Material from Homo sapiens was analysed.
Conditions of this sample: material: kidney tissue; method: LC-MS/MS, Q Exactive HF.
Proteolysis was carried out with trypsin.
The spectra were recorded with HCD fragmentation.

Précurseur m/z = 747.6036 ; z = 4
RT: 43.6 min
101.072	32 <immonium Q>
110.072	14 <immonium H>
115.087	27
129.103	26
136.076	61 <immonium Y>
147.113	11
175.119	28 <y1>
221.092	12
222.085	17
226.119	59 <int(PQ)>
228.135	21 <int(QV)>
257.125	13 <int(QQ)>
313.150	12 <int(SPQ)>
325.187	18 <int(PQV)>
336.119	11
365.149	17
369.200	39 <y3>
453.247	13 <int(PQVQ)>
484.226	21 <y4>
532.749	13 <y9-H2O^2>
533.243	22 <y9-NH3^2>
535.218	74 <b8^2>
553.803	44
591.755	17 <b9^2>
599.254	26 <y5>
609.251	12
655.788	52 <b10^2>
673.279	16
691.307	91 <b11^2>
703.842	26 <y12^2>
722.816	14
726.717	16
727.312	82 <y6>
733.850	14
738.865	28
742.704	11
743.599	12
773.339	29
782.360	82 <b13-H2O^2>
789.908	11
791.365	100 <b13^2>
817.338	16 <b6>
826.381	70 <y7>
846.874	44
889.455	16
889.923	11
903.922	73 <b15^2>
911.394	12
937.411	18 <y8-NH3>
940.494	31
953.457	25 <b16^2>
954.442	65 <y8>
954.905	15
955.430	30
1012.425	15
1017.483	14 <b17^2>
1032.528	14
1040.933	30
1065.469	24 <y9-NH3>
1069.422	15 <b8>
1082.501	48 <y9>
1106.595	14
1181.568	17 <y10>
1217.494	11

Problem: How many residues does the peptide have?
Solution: It contains 25 residues.

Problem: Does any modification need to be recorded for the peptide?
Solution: Yes, modified as follows: carbamidomethylation on C3.

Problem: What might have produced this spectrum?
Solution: RHC[+57.0215]AYEHDIQALSPQVQQVQDDGHR 0.99

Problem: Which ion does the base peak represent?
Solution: The ion observed at m/z 791.365 is b13^2. It represents the first 13 residues (RHCAYEHDIQALS), charge 2+.

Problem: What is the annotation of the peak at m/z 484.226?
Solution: m/z 484.226, ion y4, the last 4 residues (DGHR), charge 1+.

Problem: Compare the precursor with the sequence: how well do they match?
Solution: Calculated m/z 747.6036 implies an error of 0.0 ppm.

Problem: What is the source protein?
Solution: Spectrin beta chain, non-erythrocytic 2 (SPTBN2, O15020), residues 1841 to 1865.